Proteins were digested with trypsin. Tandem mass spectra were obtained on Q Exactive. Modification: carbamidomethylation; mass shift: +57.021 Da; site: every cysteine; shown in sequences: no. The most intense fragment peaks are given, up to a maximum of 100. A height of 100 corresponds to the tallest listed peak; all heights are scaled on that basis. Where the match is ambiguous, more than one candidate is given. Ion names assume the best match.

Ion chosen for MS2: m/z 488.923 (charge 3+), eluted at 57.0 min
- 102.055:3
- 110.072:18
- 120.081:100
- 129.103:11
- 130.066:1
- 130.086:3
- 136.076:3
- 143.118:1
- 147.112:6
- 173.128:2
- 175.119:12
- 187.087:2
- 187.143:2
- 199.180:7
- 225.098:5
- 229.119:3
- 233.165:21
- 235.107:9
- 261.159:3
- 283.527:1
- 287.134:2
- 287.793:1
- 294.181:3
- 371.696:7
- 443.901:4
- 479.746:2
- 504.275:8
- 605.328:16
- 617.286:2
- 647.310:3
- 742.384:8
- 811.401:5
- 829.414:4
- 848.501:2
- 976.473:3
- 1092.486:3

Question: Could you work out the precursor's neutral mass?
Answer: Take the m/z, subtract 1.00728, multiply what remains by 3, and you get 1463.747 Da.

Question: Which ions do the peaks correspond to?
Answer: 120.081 imm F; 233.165 a2; 110.072 imm H; 605.328 y5; 175.119 y1; 235.107 internal-FS; 504.275 y4; 742.384 y6; 371.696 y6++; 811.401 y7-H2O; 225.098 internal-SH; 829.414 y7; 102.055 imm E; 261.159 b2; 229.119 internal-ID; 976.473 y8; 287.134 y2-NH3; 479.746 y8-H2O++

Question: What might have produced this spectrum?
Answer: FLIDFSHTSIER, 99%